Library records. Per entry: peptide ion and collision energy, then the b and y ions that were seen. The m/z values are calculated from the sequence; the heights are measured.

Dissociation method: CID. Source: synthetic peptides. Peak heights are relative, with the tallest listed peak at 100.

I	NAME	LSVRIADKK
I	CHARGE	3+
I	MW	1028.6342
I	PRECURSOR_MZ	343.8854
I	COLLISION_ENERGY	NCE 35
mz,RelativeIntensity,assignment
458.7823,100,y8++
415.2664,36,y7++
275.2078,13,y2
378.2242,10,b7++
201.1234,9,b2
147.1128,5,y1
320.7107,3,b6++
365.7321,3,y6++
442.2716,3,b8++
390.2347,2,y3
456.2929,2,b4
138.1075,1,y2++
228.6501,1,b4++
285.1921,1,b5++
300.1918,1,b3
461.2718,1,y4

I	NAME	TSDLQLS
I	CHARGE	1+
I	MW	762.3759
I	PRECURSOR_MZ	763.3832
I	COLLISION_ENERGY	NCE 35
mz,RelativeIntensity,assignment
658.3406,100,b6
545.2566,33,b5
417.1980,10,b4
347.1925,5,y3
304.1139,4,b3

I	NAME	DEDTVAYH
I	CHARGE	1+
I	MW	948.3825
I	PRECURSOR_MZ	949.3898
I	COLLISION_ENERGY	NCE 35
mz,RelativeIntensity,assignment
794.3203,100,b7
390.1772,61,y3
631.2570,55,b6
319.1401,53,y2
590.2933,46,y5
834.3629,46,y7
705.3203,32,y6
560.2198,19,b5
489.2456,15,y4
360.1038,8,b3

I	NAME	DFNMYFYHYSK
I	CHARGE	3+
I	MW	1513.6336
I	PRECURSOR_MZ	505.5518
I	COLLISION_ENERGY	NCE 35
mz,RelativeIntensity,assignment
626.7764,100,y9++
569.7549,31,y8++
263.1026,15,b2
422.7030,15,y6++
697.3304,7,y5
377.1456,5,b3
349.1689,3,y5++
700.3106,2,y10++
397.2082,1,y3
534.2671,1,y4
844.3988,1,y6
1007.4622,1,y7

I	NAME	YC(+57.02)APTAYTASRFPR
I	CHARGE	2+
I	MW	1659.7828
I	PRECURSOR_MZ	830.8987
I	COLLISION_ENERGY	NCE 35
mz,RelativeIntensity,assignment
633.8331,100,y11++
669.3517,87,y12++
1242.5571,31,b11
419.2401,28,y3
1266.6589,28,y11
749.3670,27,y13++
1389.6256,25,b12
324.1013,24,b2
272.1717,17,y2
997.5214,17,y8
395.1384,15,b3
733.4104,15,y6
1337.6960,11,y12
1486.6783,11,b13
534.7829,10,y9++
575.3412,10,y4
1068.5585,10,y9
662.3733,8,y5
664.2759,8,b6
1169.6062,6,y10
499.2643,4,y8++
585.3067,4,y10++
743.8428,4,b13++
417.7327,3,y7++
621.7822,3,b11++
695.3165,3,b12++
834.4581,3,y7
999.4241,3,b9
492.1911,1,b4
593.2388,1,b5
928.3869,1,b8
1086.4561,1,b10

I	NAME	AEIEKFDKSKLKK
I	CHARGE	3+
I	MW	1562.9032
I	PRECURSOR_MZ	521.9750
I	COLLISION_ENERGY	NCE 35
mz,RelativeIntensity,assignment
709.4061,100,b12++
682.4190,69,y11++
718.3770,46,b6
516.3868,37,y4
833.4039,19,b7
201.0870,18,b2
366.2605,18,y6++
625.8770,18,y10++
561.3557,12,y9++
746.9403,11,y12++
603.4188,10,y5
645.3586,10,b11++
588.8166,8,b10++
443.2137,7,b4
497.3082,6,y8++
302.2130,4,y5++
314.1711,3,b3
388.2918,3,y3
731.5138,3,y6
961.4989,3,b8
275.2078,2,y2
481.2531,2,b8++
993.6091,2,y8
571.3086,1,b5
1176.6259,1,b10
1289.7100,1,b11

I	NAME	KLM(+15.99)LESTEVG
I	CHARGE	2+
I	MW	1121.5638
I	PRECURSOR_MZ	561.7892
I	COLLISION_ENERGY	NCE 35
mz,RelativeIntensity,assignment
524.2732,100,b9++
948.4706,47,b8
718.3804,18,b6
474.7390,13,b8++
492.2300,10,y5
631.3484,8,b5
175.1077,5,y2
502.3058,5,b4
389.2217,4,b3
734.3567,3,y7
304.1503,2,y3
405.1980,2,y4
621.2726,2,y6
819.4280,2,b7

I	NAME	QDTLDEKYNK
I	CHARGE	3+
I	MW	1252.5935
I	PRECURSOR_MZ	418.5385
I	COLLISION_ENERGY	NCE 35
mz,RelativeIntensity,assignment
341.1819,100,y5++
398.6954,43,y6++
455.2375,18,y7++
505.7613,16,y8++
573.2515,14,b5
554.2513,6,b9++
563.2748,4,y9++
276.6606,2,y4++
424.2191,2,y3
497.2298,2,b8++